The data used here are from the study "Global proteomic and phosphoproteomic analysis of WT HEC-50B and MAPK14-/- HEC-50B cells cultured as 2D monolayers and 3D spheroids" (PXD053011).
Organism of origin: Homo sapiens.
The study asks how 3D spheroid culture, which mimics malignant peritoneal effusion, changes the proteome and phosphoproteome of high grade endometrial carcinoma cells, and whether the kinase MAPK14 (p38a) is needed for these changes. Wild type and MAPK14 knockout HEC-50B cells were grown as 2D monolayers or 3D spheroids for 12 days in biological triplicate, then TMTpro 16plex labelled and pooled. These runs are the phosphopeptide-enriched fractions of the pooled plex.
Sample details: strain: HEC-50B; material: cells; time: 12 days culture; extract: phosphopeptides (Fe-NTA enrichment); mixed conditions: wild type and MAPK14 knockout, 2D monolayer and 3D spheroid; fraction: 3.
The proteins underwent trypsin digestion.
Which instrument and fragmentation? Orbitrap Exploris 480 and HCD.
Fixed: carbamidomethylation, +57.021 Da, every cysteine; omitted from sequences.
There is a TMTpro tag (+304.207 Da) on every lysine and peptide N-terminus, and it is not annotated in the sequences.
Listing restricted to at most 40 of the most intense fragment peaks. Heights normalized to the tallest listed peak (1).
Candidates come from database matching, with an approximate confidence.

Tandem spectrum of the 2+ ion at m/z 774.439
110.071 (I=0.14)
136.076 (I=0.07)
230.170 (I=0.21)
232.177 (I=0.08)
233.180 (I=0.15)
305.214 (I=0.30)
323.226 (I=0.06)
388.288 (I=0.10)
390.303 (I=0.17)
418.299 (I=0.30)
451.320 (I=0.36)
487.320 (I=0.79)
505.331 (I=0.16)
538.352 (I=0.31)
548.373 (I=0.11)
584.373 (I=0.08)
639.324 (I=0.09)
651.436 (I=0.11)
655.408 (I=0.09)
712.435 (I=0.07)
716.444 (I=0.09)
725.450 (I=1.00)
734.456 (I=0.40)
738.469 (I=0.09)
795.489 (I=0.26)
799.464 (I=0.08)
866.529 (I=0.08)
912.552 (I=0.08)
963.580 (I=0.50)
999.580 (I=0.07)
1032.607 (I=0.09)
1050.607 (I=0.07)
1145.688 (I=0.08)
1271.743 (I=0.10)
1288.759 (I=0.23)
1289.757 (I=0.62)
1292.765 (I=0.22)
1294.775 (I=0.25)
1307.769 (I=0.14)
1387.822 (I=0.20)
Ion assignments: 451.320 (y1); 538.352 (y2); 651.436 (y3); 738.469 (y4); 795.489 (y5); 866.529 (y6); 963.580 (y7); 418.299 (b1); 1032.607 (y8-H3PO4); 487.320 (b2-H3PO4); 584.373 (b3-H3PO4); 655.408 (b4-H3PO4); 712.435 (b5-H3PO4); 799.464 (b6-H3PO4); 912.552 (b7-H3PO4); 999.580 (b8-H3PO4); 390.303 (a1); 725.450 (prec-H3PO4++); 305.214 (cleaved tag)
Proposed peptide: LS(ph)PAGSISK [0.99]
Modifications: phosphorylation on S2
Molecular formula: C53[13C]14H117N12[15N]4O22P
Calculated monoisotopic mass: 1546.8617 Da
Protein match: Poly(A)-specific ribonuclease PARN (PARN, O95453)
Location: 618-626
Taxon: Homo sapiens
Neutral mass: 1546.863 Da
Termini: one end was not made by the enzyme
Order not shown by the fragments: none